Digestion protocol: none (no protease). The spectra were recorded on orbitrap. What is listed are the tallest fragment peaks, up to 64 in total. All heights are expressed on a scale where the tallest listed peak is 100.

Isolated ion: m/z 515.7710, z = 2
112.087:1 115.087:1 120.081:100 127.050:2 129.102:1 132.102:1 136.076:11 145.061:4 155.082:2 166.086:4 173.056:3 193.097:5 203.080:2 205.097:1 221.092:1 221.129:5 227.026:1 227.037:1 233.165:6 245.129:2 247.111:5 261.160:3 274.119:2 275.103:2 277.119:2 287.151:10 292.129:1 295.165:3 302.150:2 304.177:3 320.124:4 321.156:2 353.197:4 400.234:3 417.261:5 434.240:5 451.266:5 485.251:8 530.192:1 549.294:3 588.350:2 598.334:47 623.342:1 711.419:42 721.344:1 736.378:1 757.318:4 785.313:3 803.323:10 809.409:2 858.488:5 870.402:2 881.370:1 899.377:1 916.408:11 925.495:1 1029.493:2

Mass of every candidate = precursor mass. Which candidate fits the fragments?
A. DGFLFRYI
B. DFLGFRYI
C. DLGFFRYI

A
The matched b and y ions number 9 for A, 5 for B and 5 for C.

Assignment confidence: 99%
Peak assignments:
112.087 → immonium R-NH3
120.081 → immonium F
132.102 → y1+
136.076 → immonium Y
145.061 → a2+
173.056 → b2+
205.097 → internal-GF
233.165 → internal-FL-CO
261.160 → internal-FL
292.129 → a3+
295.165 → y2+
304.177 → internal-FR
320.124 → b3+
417.261 → internal-LFR
434.240 → y3-NH3+
451.266 → y3+
598.334 → y4+
711.419 → y5+
736.378 → b6+
858.488 → y6+